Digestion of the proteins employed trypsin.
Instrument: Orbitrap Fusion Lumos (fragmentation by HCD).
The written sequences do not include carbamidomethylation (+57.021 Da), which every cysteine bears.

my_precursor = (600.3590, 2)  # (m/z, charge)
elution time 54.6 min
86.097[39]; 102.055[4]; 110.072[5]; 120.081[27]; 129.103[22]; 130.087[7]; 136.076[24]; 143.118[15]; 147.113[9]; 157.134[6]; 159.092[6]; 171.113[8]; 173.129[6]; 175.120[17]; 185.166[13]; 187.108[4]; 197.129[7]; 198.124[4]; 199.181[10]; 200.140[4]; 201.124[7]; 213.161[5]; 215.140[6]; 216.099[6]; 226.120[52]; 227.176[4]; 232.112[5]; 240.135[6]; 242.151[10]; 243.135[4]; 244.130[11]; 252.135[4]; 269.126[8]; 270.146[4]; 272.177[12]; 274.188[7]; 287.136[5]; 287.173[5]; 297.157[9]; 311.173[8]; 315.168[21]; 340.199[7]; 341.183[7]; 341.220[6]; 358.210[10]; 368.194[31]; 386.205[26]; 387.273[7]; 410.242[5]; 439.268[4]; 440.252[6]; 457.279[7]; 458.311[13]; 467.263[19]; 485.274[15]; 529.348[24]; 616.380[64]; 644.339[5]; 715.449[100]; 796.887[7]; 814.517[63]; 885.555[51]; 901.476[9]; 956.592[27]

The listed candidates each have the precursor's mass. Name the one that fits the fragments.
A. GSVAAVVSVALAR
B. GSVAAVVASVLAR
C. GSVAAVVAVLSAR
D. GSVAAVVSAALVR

D, sequence GSVAAVVSAALVR. Matched fragment ions of the b and y series: 11 for A, 11 for B, 10 for C and 14 for D.

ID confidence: 0.99
Labelled peaks: 86.097 immonium L/I; 143.118 internal-VA-CO; 171.113 internal-VA; 175.120 y1+; 185.166 internal-LV-CO; 187.108 internal-SV; 213.161 internal-LV; 226.120 b3-H2O+; 242.151 internal-VAA; 244.130 b3+; 274.188 y2+; 287.173 a4+; 297.157 b4-H2O+; 315.168 b4+; 341.220 internal-VAAV; 358.210 a5+; 368.194 b5-H2O+; 386.205 b5+; 387.273 y3+; 457.279 a6+; 458.311 y4+; 467.263 b6-H2O+; 485.274 b6+; 529.348 y5+; 616.380 y6+; 715.449 y7+; 814.517 y8+; 885.555 y9+; 956.592 y10+